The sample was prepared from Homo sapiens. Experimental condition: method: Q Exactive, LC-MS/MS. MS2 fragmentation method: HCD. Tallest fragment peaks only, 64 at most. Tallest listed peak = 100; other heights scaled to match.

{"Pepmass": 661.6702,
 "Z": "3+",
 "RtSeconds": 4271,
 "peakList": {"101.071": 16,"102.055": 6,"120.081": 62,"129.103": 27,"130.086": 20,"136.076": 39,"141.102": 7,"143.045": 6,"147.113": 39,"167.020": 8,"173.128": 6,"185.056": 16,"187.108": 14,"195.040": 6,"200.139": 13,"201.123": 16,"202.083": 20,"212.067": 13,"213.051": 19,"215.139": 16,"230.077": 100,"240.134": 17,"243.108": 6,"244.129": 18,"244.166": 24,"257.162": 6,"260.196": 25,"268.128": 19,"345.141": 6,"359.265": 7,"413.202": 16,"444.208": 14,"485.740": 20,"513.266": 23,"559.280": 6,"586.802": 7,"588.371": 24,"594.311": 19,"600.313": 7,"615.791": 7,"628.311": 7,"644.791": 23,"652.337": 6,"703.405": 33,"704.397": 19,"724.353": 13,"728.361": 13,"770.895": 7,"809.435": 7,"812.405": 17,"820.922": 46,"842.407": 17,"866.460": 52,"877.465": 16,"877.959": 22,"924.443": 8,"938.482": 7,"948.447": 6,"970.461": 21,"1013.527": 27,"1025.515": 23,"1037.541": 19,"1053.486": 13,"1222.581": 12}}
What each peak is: imm Q at 101.071 | imm F at 120.081 | y1-H2O at 129.103 | y1-NH3 at 130.086 | imm Y at 136.076 | y1 at 147.113 | a2 at 202.083 | b2-H2O at 212.067 | b2-NH3 at 213.051 | internal-IT at 215.139 | b2 at 230.077 | internal-QN at 243.108 | y4++ at 244.166 | y2 at 260.196 | internal-DTQ at 345.141 | y3 at 359.265 | b7-NH3++ at 413.202 | b4 at 444.208 | b8++ at 485.740 | b9++ at 559.280 | y5 at 588.371 | b5 at 600.313 | y10++ at 628.311 | y6 at 703.405 | b6 at 728.361 | y13-NH3++ at 812.405 | y13++ at 820.922 | b7 at 842.407 | y7 at 866.460 | y14++ at 877.465 | b8 at 970.461 | y8 at 1013.527
Best match: DNITRQNQFYDTQVIK [99%]
Mods: none
Error: +1.5 ppm
Neutral mass: 1981.989 Da
Residues whose order the peaks leave open: D1-N2